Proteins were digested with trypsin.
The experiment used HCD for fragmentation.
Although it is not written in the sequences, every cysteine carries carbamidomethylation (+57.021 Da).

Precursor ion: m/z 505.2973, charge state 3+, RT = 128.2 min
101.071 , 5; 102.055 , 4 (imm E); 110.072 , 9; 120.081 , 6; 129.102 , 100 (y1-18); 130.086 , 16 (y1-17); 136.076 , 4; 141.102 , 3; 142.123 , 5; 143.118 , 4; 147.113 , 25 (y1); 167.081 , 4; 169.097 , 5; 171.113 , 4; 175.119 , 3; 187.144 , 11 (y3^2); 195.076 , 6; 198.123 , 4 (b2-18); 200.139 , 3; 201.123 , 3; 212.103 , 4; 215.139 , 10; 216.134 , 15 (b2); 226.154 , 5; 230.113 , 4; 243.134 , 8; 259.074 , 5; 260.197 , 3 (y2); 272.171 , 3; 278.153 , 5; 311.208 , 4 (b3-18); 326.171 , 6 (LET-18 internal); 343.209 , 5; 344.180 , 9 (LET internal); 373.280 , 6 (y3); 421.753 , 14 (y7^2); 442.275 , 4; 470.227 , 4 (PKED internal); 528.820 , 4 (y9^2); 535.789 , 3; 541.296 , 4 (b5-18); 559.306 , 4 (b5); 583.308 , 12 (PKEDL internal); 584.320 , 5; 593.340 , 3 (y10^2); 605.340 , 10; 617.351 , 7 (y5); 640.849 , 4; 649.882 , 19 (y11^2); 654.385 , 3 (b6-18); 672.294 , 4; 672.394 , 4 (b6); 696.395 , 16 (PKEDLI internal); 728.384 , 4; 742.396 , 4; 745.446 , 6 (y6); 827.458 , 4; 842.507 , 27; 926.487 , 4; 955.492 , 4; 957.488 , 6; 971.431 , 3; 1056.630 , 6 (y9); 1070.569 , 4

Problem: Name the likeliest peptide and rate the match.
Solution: SKLETLPKEDLIK (prob. 0.99)
Probably co-isolated: LTQVLNTHYVAPR/3 at m/z 504.61, with y1 175.119, b2 215.139, y2 272.171, y3 343.209, y4 442.275, y5 605.340, y6 742.396, y8 957.488, b9 1070.569